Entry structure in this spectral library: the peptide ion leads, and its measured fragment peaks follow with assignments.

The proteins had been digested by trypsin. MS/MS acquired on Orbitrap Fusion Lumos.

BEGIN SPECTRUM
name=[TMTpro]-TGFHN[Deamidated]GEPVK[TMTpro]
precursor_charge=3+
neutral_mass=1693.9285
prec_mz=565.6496
mass=110.07;height=558 "immonium H" | mass=226.82;height=337 | mass=226.83;height=64 | mass=232.18;height=58 | mass=233.18;height=84 | mass=253.09;height=61 "int(HN[Deamidated])" | mass=305.21;height=88 "intact tag" | mass=324.22;height=180 "y3 2+" |
mass=360.21;height=109 | mass=374.21;height=279 "b4 2+" | mass=383.21;height=119 | mass=388.29;height=53 | mass=406.26;height=78 "b1" | mass=431.72;height=229 "b5 2+" | mass=439.16;height=55 "int(HN[Deamidated]GE)" | mass=451.32;height=806 "y1" |
mass=454.32;height=80 | mass=460.23;height=156 "b6 2+" | mass=463.28;height=241 "b2" | mass=476.26;height=59 | mass=487.30;height=54 | mass=501.75;height=187 | mass=510.76;height=165 | mass=515.75;height=168 "b7-H2O 2+" |
mass=524.75;height=374 "b7 2+" | mass=533.30;height=234 | mass=550.39;height=252 "y2" | mass=582.36;height=364 "a3" | mass=610.35;height=999 "b3" | mass=647.44;height=856 "y3" | mass=719.42;height=92 "a4" | mass=747.41;height=164 "b4" |
mass=767.92;height=121 | mass=770.37;height=185 | mass=833.50;height=256 "y5" | mass=904.47;height=76 | mass=905.47;height=98 | mass=948.53;height=173 "y6" | mass=1020.51;height=53 "a7" | mass=1048.51;height=57 "b7"
END SPECTRUM
Estimated probability: 99%

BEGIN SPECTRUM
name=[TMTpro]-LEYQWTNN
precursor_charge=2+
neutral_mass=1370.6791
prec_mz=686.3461
mass=159.09;height=392 "immonium W" | mass=213.05;height=71 | mass=216.10;height=125 "int(TN)" | mass=226.82;height=310 | mass=230.08;height=195 "y2-NH3" | mass=230.17;height=93 | mass=247.10;height=153 "y2" | mass=305.21;height=133 "intact tag" |
mass=331.12;height=103 "y3-NH3" | mass=355.07;height=62 | mass=359.03;height=93 | mass=361.02;height=98 | mass=374.17;height=62 | mass=390.30;height=65 "a1" | mass=406.26;height=159 | mass=418.30;height=249 "b1" |
mass=434.26;height=545 | mass=451.32;height=288 | mass=547.34;height=836 "b2" | mass=564.40;height=155 | mass=682.41;height=131 "a3" | mass=693.45;height=84 | mass=710.40;height=538 "b3" | mass=727.43;height=178 |
mass=777.43;height=62 | mass=807.42;height=137 | mass=810.47;height=203 "a4" | mass=838.46;height=999 "b4" | mass=920.50;height=61 | mass=921.51;height=65 | mass=937.57;height=352 | mass=938.57;height=413 |
mass=978.52;height=116 | mass=996.54;height=120 "a5" | mass=1024.54;height=101 "b5" | mass=1209.68;height=117 | mass=1210.68;height=299 | mass=1213.69;height=67 | mass=1214.69;height=163 | mass=1216.70;height=231
END SPECTRUM
Estimated probability: 99%